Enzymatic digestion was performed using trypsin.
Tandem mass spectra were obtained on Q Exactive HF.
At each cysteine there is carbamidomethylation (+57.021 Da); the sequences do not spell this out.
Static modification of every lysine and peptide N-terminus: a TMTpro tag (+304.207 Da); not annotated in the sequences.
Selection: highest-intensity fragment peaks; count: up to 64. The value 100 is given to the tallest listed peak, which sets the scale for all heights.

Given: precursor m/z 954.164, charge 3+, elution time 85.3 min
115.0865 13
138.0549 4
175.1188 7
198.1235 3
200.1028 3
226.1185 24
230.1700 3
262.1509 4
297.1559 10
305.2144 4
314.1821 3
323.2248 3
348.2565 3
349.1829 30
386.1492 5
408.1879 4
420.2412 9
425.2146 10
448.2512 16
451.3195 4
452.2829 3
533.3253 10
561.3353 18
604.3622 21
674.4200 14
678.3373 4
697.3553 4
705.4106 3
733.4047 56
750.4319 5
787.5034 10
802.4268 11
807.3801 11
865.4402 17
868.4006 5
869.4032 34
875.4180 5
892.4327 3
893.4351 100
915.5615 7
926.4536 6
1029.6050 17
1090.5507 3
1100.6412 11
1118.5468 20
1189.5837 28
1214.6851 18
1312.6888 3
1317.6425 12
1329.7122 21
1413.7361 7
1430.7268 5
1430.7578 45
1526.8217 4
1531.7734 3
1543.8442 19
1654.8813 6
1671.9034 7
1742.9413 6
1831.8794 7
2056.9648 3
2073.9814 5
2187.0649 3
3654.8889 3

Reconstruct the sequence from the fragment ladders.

The precursor's neutral mass is 2859.470 Da, given m/z 954.164 and charge 3+.

Stepping through the y ions from the C-terminus, beginning from water plus a proton (19.018):
y1 175.1188: +156.1010 = R
y2 262.1509: +87.0321 = S
y3 349.1829: +87.0320 = S
y4 448.2512: +99.0683 = V
y5 561.3353: +113.0841 = L/I
y6 674.4200: +113.0847 = L/I
y7 787.5034: +113.0834 = L/I
y8 915.5615: +128.0581 = Q
y9 1029.6050: +114.0435 = N
y10 1100.6412: +71.0362 = A
y11 1214.6851: +114.0439 = N
y12 1329.7122: +115.0271 = D
y13 1430.7578: +101.0456 = T
y14 1543.8442: +113.0864 = L/I
y15 1671.9034: +128.0592 = Q
y16 1742.9413: +71.0379 = A
Between the last y ion and the whole peptide (MH+): 1117.54 = a gap that this step does not resolve

The b series is read from the N-terminus and starts from a proton (1.007):
b1 420.2412: +419.2339 = D with the terminal +304.21
b2 533.3253: +113.0841 = L/I
b3 604.3622: +71.0369 = A
b4 733.4047: +129.0425 = E
b5 893.4351: +160.0304 = C(+57.02)
b7 1118.5468: +225.1117 = a gap, perhaps P + Q
b8 1189.5837: +71.0369 = A
b9 1317.6425: +128.0588 = Q
b10 1430.7268: +113.0843 = L/I
b11 1531.7734: +101.0466 = T
b? 1831.8794: +300.1060 = a gap, perhaps H + Y, or N + W
b? 2073.9814: +242.1020 = a gap, perhaps N + Q
b? 2187.0649: +113.0835 = L/I

So far the sequence reads DLAEC[225.1117]AQLTDNANQLLLVSSR, with masses in place of the unread parts. L stands for leucine or isoleucine, which have the same mass.

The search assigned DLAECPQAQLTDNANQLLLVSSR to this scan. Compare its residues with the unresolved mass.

The gap of 225.1117 is PQ, calculated 225.111.
Calculated mass 2859.472 Da; observed 2859.470 Da.

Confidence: very strong, 99%
Explained peaks: {"175.12": "y1", "198.12": "internal PQ-CO", "200.10": "internal QA", "226.12": "internal PQ", "262.15": "y2", "297.16": "internal PQA", "305.21": "tag ion", "349.18": "y3", "386.15": "internal CPQ", "420.24": "b1", "425.21": "internal PQAQ", "448.25": "y4", "533.33": "b2", "561.34": "y5", "604.36": "b3", "674.42": "y6", "705.41": "a4", "733.40": "b4", "787.50": "y7", "865.44": "a5", "875.42": "b5-H2O", "893.44": "b5", "915.56": "y8", "1029.61": "y9", "1090.55": "a7", "1100.64": "y10", "1118.55": "b7", "1189.58": "b8", "1214.69": "y11", "1312.69": "y12-NH3", "1317.64": "b9", "1329.71": "y12", "1413.74": "y13-NH3", "1430.73": "b10", "1430.76": "y13", "1526.82": "y14-NH3", "1531.77": "b11", "1543.84": "y14", "1654.88": "y15-NH3", "1671.90": "y15", "1742.94": "y16", "1831.88": "b14", "2056.96": "b16-NH3", "2073.98": "b16", "2187.06": "b17"}